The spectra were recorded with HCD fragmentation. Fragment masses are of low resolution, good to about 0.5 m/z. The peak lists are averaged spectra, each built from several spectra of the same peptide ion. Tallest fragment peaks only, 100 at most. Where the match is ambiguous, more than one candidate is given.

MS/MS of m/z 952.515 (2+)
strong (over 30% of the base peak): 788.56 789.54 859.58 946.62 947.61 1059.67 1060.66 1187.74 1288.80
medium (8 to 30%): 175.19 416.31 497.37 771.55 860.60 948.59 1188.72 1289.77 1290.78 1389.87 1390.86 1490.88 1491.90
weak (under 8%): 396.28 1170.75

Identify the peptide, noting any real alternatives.
1. LAQTTTTQLSAPGFAGAIR, 0.99

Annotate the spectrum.
788.56 [y8]; 946.62 [y10]; 1059.67 [y11]; 947.61 [y10 13C]; 789.54 [y8 13C]; 859.58 [y9]; 1060.66 [y11 13C]; 1288.80 [y13]; 1187.74 [y12]; 1389.87 [y14]; 1289.77 [y13 13C]; 1390.86 [y14 13C]; 860.60 [y9 13C]; 1188.72 [y12 13C]; 175.19 [y1]; 1490.88 [y15]; 1491.90 [y15 13C]; 497.37 [b5-H2O]; 416.31 [y4]; 771.55 [y8-NH3]; 1170.75 [y12-NH3]; 396.28 [b4-H2O]

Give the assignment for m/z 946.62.
m/z 946.62: y10, the last 10 residues (SAPGFAGAIR), charge 1+.

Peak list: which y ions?
y1, y4, y8, y9, y10, y11, y12, y13, y14 and y15.